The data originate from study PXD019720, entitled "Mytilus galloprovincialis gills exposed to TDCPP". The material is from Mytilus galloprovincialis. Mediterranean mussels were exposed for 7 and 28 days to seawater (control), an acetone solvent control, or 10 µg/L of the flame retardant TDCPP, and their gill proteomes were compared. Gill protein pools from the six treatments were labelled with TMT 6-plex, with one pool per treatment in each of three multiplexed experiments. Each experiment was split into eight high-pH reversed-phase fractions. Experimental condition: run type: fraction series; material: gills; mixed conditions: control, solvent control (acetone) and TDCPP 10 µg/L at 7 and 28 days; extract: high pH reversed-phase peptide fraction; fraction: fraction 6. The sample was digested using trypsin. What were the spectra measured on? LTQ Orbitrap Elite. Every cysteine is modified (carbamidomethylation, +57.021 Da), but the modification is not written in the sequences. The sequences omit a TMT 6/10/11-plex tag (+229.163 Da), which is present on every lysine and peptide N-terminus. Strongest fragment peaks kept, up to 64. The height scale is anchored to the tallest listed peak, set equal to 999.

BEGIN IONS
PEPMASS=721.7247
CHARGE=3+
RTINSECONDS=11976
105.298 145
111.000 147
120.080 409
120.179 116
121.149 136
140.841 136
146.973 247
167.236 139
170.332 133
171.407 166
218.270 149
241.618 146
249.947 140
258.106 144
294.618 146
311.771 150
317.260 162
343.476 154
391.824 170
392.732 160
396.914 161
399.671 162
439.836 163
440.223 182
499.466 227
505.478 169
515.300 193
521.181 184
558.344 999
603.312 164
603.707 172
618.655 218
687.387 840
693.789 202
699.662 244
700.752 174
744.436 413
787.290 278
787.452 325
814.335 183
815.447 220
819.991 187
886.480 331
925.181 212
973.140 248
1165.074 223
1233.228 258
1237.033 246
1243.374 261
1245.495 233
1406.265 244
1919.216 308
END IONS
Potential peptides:
1) TNLEQAFSVAESQLGIAR (90%)
Modifications: only the fixed ones
Chemical formula: C91[13C]4H156N25[15N]O31
Matched intensity: 30%
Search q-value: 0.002
Observed mass: 2162.152 Da
Residues whose order the peaks leave open: T1-L3, F7-E11, S12-R18
What each peak is: 120.080 = immonium F, 558.344 = b3, 687.387 = b4, 744.436 = y7, 787.452 = a5, 815.447 = b5, 886.480 = b6